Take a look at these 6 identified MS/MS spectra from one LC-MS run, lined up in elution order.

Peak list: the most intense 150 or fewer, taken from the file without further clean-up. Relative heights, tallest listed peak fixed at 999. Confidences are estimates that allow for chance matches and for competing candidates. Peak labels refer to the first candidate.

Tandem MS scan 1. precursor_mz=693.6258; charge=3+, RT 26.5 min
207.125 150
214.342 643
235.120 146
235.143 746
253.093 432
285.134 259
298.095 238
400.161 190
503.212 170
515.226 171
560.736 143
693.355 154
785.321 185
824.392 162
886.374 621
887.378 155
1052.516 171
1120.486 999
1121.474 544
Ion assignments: 1120.49 y9; 235.14 a2; 886.37 y7; 253.09 int. DH; 285.13 int. HF; 298.10 int. HC[Carbamidomethyl]; 400.16 int. DHF; 785.32 y6; 515.23 b4; 503.21 y8-H2O++; 887.38 y7 M+1; 207.13 int. PH-CO; 235.12 int. PH
Peptide call: YVDHFHC[Carbamidomethyl]PHTC[Carbamidomethyl]ESYAR 0.90
PTMs: carbamidomethylation on C7 and carbamidomethylation on C11
Molecular formula: C90H123N27O27S2
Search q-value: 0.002

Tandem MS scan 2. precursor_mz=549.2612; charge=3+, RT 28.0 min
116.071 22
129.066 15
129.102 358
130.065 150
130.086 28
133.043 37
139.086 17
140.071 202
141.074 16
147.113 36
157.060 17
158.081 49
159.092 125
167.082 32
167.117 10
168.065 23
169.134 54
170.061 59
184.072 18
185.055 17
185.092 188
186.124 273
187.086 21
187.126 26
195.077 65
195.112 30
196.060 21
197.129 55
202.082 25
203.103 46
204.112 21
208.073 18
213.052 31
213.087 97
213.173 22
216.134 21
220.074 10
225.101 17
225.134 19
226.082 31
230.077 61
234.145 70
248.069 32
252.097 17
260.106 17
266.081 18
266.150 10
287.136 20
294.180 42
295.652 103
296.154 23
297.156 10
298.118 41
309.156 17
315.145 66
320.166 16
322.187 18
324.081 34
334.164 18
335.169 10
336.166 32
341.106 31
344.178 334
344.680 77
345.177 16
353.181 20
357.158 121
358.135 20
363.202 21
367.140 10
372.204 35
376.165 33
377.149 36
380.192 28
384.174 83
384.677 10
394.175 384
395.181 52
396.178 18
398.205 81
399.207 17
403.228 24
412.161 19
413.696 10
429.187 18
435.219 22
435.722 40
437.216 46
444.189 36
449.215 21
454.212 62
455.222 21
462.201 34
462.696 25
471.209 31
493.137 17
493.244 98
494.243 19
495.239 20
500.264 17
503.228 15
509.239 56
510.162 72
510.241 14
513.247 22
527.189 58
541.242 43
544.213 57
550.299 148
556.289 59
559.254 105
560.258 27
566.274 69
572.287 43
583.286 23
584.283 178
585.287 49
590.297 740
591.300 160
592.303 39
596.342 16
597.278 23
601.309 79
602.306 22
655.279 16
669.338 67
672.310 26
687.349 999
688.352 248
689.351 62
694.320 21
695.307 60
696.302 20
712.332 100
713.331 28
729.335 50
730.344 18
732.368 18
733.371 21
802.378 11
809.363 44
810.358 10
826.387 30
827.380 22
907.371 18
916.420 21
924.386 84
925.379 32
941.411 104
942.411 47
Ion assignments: 687.35 y6; 590.30 y5; 394.18 y3; 129.10 y1-H2O; 344.18 y6++; 186.12 int. GK; 688.35 y6 M+1; 584.28 b5-H2O; 591.30 y5 M+1; 159.09 immonium W; 357.16 int. PVC[Carbamidomethyl]; 941.41 b8-H2O; 295.65 y5++; 493.24 y4; 213.09 b2-H2O; 398.21 b4-H2O; 344.68 y6++ M+1; 234.15 y2; 669.34 y6-H2O; 315.15 int. WQ; 689.35 y6 M+2; 454.21 int. PPVC[Carbamidomethyl]; 230.08 int. ND; 544.21 int. WQND; 197.13 int. PV; 169.13 int. PV-CO; 395.18 y3 M+1; 585.29 b5-H2O M+1; 942.41 b8-H2O M+1; 203.10 a2; 572.29 y5-H2O; 541.24 int. PPVC[Carbamidomethyl]S; 294.18 int. PPV; 592.30 y5 M+2; 133.04 immonium C(cam); 377.15 y3-NH3; 147.11 y1; 444.19 int. PVC[Carbamidomethyl]S; 372.20 int. GKW; 376.17 y3-H2O; 248.07 int. C[Carbamidomethyl]S; 471.21 b8-H2O++; 826.39 b7-H2O; 195.11 int. PP; 130.09 y1-NH3; 187.13 int. GK M+1; 202.08 int. ND-CO; 296.15 y5++ M+1; 216.13 y2-H2O; 916.42 y8; 287.14 y5-NH3++; 358.14 int. QND; 494.24 y4 M+1; 429.19 int. WQN; 500.26 int. GKWQ; 260.11 int. VC[Carbamidomethyl]; 399.21 b4-H2O M+1; 802.38 y7; 220.07 int. C[Carbamidomethyl]S-CO; 413.70 b7-H2O++; 167.12 int. PP-CO
Peptide call: ETGKWQNDPPVC[Carbamidomethyl]SK 0.99
PTMs: carbamidomethylation on C12
Molecular formula: C70H108N20O24S
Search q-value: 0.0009

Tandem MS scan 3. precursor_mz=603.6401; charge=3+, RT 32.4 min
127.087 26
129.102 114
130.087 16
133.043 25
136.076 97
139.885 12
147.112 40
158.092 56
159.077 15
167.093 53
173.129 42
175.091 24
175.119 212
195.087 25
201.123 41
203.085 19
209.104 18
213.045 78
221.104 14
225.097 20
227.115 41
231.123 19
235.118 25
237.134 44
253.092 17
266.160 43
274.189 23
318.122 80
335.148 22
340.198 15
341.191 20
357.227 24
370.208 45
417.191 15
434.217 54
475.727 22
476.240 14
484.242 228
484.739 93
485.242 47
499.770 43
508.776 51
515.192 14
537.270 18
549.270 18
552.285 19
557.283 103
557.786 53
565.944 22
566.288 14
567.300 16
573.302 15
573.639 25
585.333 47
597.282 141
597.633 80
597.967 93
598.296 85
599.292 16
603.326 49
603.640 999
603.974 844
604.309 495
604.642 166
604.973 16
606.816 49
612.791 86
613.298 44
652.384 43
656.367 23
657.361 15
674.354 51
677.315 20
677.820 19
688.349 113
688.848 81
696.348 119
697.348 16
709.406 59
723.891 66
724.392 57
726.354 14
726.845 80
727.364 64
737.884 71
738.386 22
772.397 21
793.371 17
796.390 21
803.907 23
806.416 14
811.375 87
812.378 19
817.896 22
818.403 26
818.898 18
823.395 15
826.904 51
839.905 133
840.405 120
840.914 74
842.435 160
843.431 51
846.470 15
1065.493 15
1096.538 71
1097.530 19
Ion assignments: 603.64 prec+++; 603.97 prec+++ M+1; 604.31 prec+++ M+2; 484.24 y7++; 175.12 y1; 604.64 prec+++ M+3; 842.44 b8; 597.28 y4; 839.91 y14-NH3++; 840.41 y14-NH3++ M+1; 696.35 y5; 688.35 b12++; 557.28 b10++; 136.08 immonium Y; 484.74 y7++ M+1; 597.97 prec-H2O+++ M+1; 811.38 y6; 612.79 y10++; 598.30 prec-H2O+++ M+2; 688.85 b12++ M+1; 318.12 y2-NH3; 726.85 y12++; 597.63 prec-H2O+++; 840.91 y14-NH3++ M+2; 1096.54 b10-NH3; 737.88 b13++; 709.41 b7-H2O; 158.09 y1-NH3; 434.22 y3; 557.79 b10++ M+1; 843.43 b8 M+1; 606.82 b11++; 585.33 b5; 485.24 y7++ M+2; 613.30 y10++ M+1; 499.77 b9++; 173.13 a2; 201.12 b2; 818.40 b14++ M+1; 133.04 immonium C(cam); 357.23 b3; 656.37 b6; 738.39 b13++ M+1; 817.90 b14++; 475.73 y7-NH3++; 335.15 y2; 565.94 y14+++; 796.39 y13-NH3++; 677.32 y11++; 677.82 y11++ M+1; 812.38 y6 M+1; 818.90 b14++ M+2; 793.37 y6-H2O; 697.35 y5 M+1; 417.19 y3-NH3; 340.20 b3-NH3
Peptide call: ISRVEAADRDVYVC[Carbamidomethyl]R 0.99
PTMs: carbamidomethylation on C14
Molecular formula: C75H125N25O25S
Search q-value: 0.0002

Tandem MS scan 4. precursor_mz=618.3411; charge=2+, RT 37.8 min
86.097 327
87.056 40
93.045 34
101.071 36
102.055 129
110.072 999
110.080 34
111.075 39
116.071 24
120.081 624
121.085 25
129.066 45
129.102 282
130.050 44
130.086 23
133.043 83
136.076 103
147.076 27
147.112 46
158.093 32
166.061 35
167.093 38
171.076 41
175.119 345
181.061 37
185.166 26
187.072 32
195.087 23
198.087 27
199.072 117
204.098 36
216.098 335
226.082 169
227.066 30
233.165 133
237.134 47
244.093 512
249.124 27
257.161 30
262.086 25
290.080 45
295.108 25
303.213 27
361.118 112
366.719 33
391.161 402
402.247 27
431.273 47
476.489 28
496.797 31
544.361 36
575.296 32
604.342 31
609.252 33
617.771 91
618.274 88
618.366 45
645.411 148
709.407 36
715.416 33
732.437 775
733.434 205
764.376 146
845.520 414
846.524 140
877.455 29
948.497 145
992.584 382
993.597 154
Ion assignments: 732.44 y6; 120.08 immonium F; 244.09 b2; 845.52 y7; 391.16 b3; 992.58 y8; 175.12 y1; 216.10 a2; 86.10 immonium L/I; 226.08 b2-H2O; 993.60 y8 M+1; 645.41 y5; 846.52 y7 M+1; 102.06 immonium E; 431.27 y3; 87.06 a1; 544.36 y4; 101.07 immonium Q; 715.42 y6-NH3; 366.72 y6++; 158.09 y1-NH3; 496.80 y8++; 227.07 b2-NH3; 257.16 int. QK; 303.21 y2; 121.09 immonium F M+1
Peptide call: NEFISTIQKR 0.99
PTMs: none
Molecular formula: C54H90N16O17
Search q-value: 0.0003

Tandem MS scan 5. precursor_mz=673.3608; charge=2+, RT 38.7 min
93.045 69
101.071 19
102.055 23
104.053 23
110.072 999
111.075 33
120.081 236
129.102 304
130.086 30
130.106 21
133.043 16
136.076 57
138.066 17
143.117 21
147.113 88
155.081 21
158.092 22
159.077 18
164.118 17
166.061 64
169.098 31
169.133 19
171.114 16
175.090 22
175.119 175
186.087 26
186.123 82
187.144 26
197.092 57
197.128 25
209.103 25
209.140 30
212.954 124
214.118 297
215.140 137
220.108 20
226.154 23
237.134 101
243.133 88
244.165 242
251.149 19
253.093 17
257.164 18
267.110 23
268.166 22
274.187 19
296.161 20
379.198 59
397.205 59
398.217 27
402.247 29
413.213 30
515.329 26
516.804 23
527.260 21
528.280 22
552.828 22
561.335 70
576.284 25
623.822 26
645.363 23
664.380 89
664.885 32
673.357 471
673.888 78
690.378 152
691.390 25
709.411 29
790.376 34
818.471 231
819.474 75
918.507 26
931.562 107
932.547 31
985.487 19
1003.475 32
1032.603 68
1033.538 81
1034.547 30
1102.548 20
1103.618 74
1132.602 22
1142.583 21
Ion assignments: 673.36 prec++; 129.10 y1-H2O; 214.12 b2; 244.17 y2; 120.08 immonium F; 147.11 y1; 186.12 a2; 1033.54 y9; 197.09 b2-NH3; 1003.48 b9; 1034.55 y9 M+1; 130.09 y1-NH3; 918.51 y8; 623.82 y11++; 102.06 immonium E; 226.15 y2-H2O; 1132.60 y10; 130.11 y1-H2O M+1; 296.16 b3-NH3; 1102.55 b10; 985.49 b9-H2O
Peptide call: VNVDFNGKEVPK 0.99
PTMs: none
Molecular formula: C60H96N16O19
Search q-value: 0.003

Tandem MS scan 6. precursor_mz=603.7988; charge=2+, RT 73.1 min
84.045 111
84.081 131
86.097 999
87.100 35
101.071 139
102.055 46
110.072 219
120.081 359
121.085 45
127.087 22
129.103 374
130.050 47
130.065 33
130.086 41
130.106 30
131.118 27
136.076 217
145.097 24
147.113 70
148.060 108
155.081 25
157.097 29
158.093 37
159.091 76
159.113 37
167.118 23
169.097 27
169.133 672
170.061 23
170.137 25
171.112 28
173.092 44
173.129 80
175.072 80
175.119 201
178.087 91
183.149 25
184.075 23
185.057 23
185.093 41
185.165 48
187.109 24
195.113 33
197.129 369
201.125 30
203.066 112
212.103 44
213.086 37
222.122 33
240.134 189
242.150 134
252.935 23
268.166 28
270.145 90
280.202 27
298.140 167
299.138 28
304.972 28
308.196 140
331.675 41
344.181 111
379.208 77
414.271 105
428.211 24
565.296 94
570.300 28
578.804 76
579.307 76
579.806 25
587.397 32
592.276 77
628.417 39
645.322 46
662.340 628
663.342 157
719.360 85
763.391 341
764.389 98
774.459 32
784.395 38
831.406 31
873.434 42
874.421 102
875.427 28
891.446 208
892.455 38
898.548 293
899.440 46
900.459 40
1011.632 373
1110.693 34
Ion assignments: 86.10 immonium L/I; 662.34 y5; 120.08 immonium F; 763.39 y6; 891.45 y7; 175.12 y1; 298.14 b3-H2O; 663.34 y5 M+1; 101.07 immonium Q; 203.07 b2; 84.05 immonium Q-NH3; 874.42 y7-NH3; 764.39 y6 M+1; 565.30 y4; 175.07 a2; 379.21 y3; 159.09 immonium W; 645.32 y5-NH3; 121.09 immonium F M+1; 873.43 y7-H2O; 331.68 y5++; 892.46 y7 M+1; 158.09 y1-NH3; 87.10 immonium L/I M+1; 875.43 y7-NH3 M+1; 185.06 b2-H2O
Peptide call: DSLQTPWGFR 0.99
PTMs: none
Molecular formula: C55H79N15O16
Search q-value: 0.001

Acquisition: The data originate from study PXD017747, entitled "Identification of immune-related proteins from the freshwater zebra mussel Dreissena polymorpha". Sample: Dreissena polymorpha. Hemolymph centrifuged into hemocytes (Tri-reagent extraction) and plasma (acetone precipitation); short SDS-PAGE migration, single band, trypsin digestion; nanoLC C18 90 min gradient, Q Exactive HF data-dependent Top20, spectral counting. Digestion: trypsin. Spectrometer: Q Exactive HF.